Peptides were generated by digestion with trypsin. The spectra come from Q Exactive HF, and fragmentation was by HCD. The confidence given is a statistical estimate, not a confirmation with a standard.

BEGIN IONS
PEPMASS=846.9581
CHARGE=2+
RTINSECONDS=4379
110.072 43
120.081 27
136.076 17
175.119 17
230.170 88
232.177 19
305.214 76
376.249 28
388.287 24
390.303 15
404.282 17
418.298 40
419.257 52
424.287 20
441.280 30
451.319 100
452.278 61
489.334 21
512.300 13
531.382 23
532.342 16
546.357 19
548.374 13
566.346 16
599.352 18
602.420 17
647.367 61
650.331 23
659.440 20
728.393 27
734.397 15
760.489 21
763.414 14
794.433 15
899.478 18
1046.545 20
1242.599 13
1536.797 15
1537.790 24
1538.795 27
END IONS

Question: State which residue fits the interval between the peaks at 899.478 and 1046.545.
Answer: A residue mass of 147.068, that of phenylalanine (F), matches the observed gap of 147.067.

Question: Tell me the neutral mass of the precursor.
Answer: Result 1691.902 Da; calc: (m/z − 1.00728) × 2.

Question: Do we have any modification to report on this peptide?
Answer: Yes, list a TMTpro tag on the N-terminus and a TMTpro tag on K9.

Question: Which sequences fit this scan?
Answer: [TMTpro]-NIDFGFEDK[TMTpro]
Confidence: near certain

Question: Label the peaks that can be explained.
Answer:
120.081  imm. F
305.214  whole tag
419.257  b1
451.319  y1
532.342  b2
566.346  y2
647.367  b3
794.433  b4
899.478  y5
1046.545  y6
1242.599  b8

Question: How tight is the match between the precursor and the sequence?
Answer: Since the calculated m/z is 846.9581, the error works out to 0.0 ppm.